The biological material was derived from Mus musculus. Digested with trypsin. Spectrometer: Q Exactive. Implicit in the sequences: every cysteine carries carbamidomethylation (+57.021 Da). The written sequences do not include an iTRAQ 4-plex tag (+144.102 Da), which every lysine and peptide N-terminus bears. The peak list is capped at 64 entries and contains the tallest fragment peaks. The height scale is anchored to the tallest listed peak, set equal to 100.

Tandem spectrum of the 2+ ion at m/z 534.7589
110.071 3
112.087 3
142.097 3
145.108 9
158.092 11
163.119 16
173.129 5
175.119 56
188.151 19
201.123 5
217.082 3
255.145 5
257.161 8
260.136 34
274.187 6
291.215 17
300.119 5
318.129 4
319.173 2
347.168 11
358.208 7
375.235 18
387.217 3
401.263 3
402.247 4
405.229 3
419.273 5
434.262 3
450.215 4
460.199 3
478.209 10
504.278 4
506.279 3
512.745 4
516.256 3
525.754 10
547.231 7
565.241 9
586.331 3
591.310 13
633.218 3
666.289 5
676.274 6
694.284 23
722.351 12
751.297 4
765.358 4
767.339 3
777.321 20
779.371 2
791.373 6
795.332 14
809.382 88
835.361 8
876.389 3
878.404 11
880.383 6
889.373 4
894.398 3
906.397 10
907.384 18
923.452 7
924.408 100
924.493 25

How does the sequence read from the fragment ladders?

Since the precursor at m/z 534.7589 has charge 2+, its neutral mass is 1067.503 Da.

Stepping through the y ions from the C-terminus, beginning from water plus a proton (19.018):
y1 175.119: +156.101 = R
y2 274.187: +99.068 = V
y3 405.229: +131.042 = M
y 722.351: +317.122 = a gap that may be M + W (this step gives no order)
y 809.382: +87.031 = S
Between the last y ion and the whole peptide (MH+): 259.13 = D with the terminal +144.10

b-ion series, N-terminus onward, starting at 1.007 (a proton):
b1 260.136: +259.129 = D with the terminal +144.10
b2 347.168: +87.032 = S
b 795.332: +448.164 = a gap, not read here
b 894.398: +99.066 = V
Taking water and the last b ion from MH+ leaves 156.10 = R

These steps get as far as DS[gap 317.122]MVR, leaving the gaps open.

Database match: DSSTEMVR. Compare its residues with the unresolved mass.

317.122 = STE (calculated 317.122)
Its calculated mass is 1067.504 Da, and the precursor gives 1067.503.

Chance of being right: 90%
Ion assignments: 809.382 is y7; 175.119 is y1; 260.136 is b1; 777.321 is b6-18; 795.332 is b6; 722.351 is y6; 347.168 is b2; 158.092 is y1-17; 525.754 is parent-18(2+); 145.108 is whole tag; 257.161 is y2-17; 791.373 is y7-18; 274.187 is y2; 300.119 is int(STE-18); 318.129 is int(STE); 767.339 is a6; 894.398 is b7; 405.229 is y3; 387.217 is y3-18; 112.087 is imm(R-17); 876.389 is b7-18; 516.256 is y4-18; 319.173 is a2